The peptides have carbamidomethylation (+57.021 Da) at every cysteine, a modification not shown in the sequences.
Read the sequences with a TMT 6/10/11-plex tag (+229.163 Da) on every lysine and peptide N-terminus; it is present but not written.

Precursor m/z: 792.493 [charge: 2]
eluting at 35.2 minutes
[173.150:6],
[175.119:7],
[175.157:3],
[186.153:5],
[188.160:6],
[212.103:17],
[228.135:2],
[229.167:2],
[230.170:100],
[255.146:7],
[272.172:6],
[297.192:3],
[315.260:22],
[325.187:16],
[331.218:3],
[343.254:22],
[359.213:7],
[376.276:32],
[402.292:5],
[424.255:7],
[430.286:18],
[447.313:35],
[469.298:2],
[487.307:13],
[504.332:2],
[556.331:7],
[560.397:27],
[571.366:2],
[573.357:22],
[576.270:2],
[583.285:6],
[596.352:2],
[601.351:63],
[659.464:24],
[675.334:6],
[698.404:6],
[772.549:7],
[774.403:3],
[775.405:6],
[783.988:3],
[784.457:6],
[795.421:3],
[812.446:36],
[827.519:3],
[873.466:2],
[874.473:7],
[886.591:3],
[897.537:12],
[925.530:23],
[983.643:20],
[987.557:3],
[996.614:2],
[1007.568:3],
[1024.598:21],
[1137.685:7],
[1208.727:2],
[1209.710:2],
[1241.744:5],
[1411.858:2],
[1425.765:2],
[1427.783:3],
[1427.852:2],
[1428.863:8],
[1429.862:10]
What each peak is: 376.28 is y1, 447.31 is y2, 560.40 is y3, 659.46 is y4, 772.55 is y5, 886.59 is y6, 983.64 is y7, 1241.74 is y10, 343.25 is b1, 430.29 is b2, 487.31 is b3, 601.35 is b4, 698.40 is b5, 812.45 is b6, 925.53 is b7, 1024.60 is b8, 1137.69 is b9, 1208.73 is b10, 469.30 is b3-H2O, 795.42 is b6-NH3, 1007.57 is b8-NH3, 315.26 is a1, 402.29 is a2, 573.36 is a4, 784.46 is a6, 897.54 is a7, 783.99 is precursor-NH3++, 212.10 is int NP, 228.14 is int NI, 325.19 is int PNI, 424.26 is int PNIV, 230.17 is cleaved tag
Proposed peptides: {"LSGNPNIVIAK": "secure"}
PTMs: only the fixed ones
Cleavages seen: 10 of 10
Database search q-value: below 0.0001
Taxon: Danio rerio
Apparently also in the isolation window: GCEVVVIPAGVPR, charge 2, m/z 791.45; its peaks: 175.12 is y1, 272.17 is y2, 596.35 is y6, 675.33 is b4, 774.40 is b5, 873.47 is b6

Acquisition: The sample comes from Danio rerio. Recorded for this sample: material: testis; time: 21 days exposure. Proteolysis was carried out with trypsin. MS/MS acquired on Q Exactive.